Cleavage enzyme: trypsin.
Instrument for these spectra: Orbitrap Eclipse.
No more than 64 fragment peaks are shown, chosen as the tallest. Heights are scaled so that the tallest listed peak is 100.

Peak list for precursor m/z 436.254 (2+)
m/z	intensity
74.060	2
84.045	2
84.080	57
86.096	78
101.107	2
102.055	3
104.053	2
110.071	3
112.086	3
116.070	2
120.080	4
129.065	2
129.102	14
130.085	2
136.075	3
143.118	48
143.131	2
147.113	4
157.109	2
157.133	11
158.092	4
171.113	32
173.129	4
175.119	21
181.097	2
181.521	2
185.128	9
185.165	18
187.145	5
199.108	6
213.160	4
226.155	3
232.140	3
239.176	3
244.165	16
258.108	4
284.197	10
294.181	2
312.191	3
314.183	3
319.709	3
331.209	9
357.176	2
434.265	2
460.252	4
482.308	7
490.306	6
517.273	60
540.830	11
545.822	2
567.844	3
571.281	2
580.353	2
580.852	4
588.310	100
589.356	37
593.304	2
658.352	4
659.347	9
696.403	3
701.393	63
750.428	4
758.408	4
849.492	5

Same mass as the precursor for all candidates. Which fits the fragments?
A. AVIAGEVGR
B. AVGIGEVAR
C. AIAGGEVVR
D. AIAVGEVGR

A = AVIAGEVGR.

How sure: 99%
Fragment matches: 84.045: E-H2O immonium | 86.096: L/I immonium | 102.055: E immonium | 112.086: R-NH3 immonium | 129.065: AG internal | 143.118: a2 | 157.109: y1-H2O | 157.133: IA-CO internal | 158.092: y1-NH3 | 171.113: b2 | 175.119: y1 | 185.128: IA internal | 185.165: VI-CO internal | 213.160: VI internal | 232.140: y2 | 258.108: AGE internal | 284.197: b3 | 314.183: y3-NH3 | 331.209: y3 | 357.176: AGEV internal | 460.252: y4 | 517.273: y5 | 571.281: y6-NH3 | 588.310: y6 | 701.393: y7